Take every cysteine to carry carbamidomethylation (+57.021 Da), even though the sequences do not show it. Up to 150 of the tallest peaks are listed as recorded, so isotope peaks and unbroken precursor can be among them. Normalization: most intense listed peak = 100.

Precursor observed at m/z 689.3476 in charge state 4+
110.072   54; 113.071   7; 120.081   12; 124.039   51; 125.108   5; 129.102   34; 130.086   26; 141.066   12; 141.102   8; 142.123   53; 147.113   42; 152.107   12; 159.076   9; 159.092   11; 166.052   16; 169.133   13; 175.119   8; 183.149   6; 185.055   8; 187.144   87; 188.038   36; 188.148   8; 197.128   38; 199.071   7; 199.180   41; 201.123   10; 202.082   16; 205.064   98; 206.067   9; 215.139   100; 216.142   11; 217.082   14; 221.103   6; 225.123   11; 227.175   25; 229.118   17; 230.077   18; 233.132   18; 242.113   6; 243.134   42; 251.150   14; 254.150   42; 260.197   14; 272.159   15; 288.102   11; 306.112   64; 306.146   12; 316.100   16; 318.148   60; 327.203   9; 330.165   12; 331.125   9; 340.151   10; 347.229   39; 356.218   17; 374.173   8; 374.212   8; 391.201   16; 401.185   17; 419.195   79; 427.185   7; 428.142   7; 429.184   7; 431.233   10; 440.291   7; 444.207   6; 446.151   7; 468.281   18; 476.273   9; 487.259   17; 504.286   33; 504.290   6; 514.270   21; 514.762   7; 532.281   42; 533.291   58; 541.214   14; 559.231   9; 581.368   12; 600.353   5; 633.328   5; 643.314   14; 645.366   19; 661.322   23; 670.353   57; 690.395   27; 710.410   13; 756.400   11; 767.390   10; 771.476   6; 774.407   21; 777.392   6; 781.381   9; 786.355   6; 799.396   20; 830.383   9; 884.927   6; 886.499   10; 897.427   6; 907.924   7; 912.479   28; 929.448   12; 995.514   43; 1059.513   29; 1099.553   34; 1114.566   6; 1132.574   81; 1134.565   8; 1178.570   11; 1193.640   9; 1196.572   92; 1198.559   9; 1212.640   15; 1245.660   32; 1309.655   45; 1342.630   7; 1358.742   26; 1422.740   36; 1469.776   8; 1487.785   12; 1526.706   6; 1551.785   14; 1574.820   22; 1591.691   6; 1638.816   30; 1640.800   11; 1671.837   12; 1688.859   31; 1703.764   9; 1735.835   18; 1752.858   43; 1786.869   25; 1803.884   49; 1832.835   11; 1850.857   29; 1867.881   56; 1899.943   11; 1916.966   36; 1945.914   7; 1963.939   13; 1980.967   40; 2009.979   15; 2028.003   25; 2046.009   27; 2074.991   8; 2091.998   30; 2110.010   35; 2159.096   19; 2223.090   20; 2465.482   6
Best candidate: ITGM(ox)LLEIDNSELLHM(ox)LEHGESLK [0.99]
Elemental formula: C118H196N30O41S2; Calculated monoisotopic mass: 2753.3616 Da; Matched intensity: 76%; Backbone bonds with an ion: 22 of 23; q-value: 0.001; Precursor neutral mass: 2753.361 Da; Residues the ladder does not order: I1-T2
Peaks accounted for:
| m/z | ion |
|---|---|
| 147.113 | y1 |
| 260.197 | y2 |
| 347.229 | y3 |
| 476.273 | y4 |
| 533.291 | y5 |
| 670.353 | y6 |
| 799.396 | y7 |
| 912.479 | y8 |
| 1059.513 | y9 |
| 1196.572 | y10 |
| 1309.655 | y11 |
| 1422.740 | y12 |
| 1551.785 | y13 |
| 1638.816 | y14 |
| 1752.858 | y15 |
| 1867.881 | y16 |
| 1980.967 | y17 |
| 2110.010 | y18 |
| 2223.090 | y19 |
| 215.139 | b2 |
| 272.159 | b3 |
| 419.195 | b4 |
| 532.281 | b5 |
| 645.366 | b6 |
| 774.407 | b7 |
| 129.102 | y1-H2O |
| 130.086 | y1-NH3 |
| 781.381 | y7-H2O |
| 995.514 | y9-CH4SO |
| 1132.574 | y10-CH4SO |
| 1178.570 | y10-H2O |
| 1245.660 | y11-CH4SO |
| 1358.742 | y12-CH4SO |
| 1487.785 | y13-CH4SO |
| 767.390 | y13-H2O++ |
| 1574.820 | y14-CH4SO |
| 1688.859 | y15-CH4SO |
| 1735.835 | y15-NH3 |
| 1803.884 | y16-CH4SO |
| 1850.857 | y16-NH3 |
| 1916.966 | y17-CH4SO |
| 1963.939 | y17-NH3 |
| 2046.009 | y18-CH4SO |
| 2091.998 | y18-H2O |
| 2159.096 | y19-CH4SO |
| 197.128 | b2-H2O |
| 254.150 | b3-H2O |
| 401.185 | b4-H2O |
| 468.281 | b5-CH4SO |
| 514.270 | b5-H2O |
| 581.368 | b6-CH4SO |
| 710.410 | b7-CH4SO |
| 756.400 | b7-H2O |
| 187.144 | a2 |
| 391.201 | a4 |
| 504.286 | a5 |
| 141.066 | internal TG-H2O |
| 159.076 | internal TG |
| 199.071 | internal SE-H2O |
| 199.180 | internal LL-CO |
| 201.123 | internal SL |
| 202.082 | internal NS |
| 205.064 | internal GM(ox) |
| 217.082 | internal SE |
| 225.123 | internal LE-H2O |
| 227.175 | internal LL |
| 229.118 | internal ID |
| 230.077 | internal DN |
| 243.134 | internal LE |
| 251.150 | internal LH |
| 288.102 | internal TGM(ox)-H2O |
| 306.112 | internal TGM(ox) |
| 318.148 | internal GM(ox)L |
| 330.165 | internal SEL |
| 331.125 | internal NSE |
| 356.218 | internal LLE |
| 374.212 | internal M(ox)LL |
| 431.233 | internal GM(ox)LL |
| 444.207 | internal NSEL |
| 446.151 | internal DNSE |
| 110.072 | imm. H |
| 188.148 | a2 isotope |
| 206.067 | internal GM(ox) isotope |
| 216.142 | b2 isotope |

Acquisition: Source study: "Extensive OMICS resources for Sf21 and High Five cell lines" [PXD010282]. Species listed for the study: Spodoptera frugiperda and Trichoplusia ni. Sample details: strain: Sf21; material: cells; extract: tryptic peptides, high pH reversed-phase prefractionated; method: MaxQuant Andromeda peak list, HCD FTMS. The protease used was trypsin. Note that fragments of known charge are reported as if singly charged.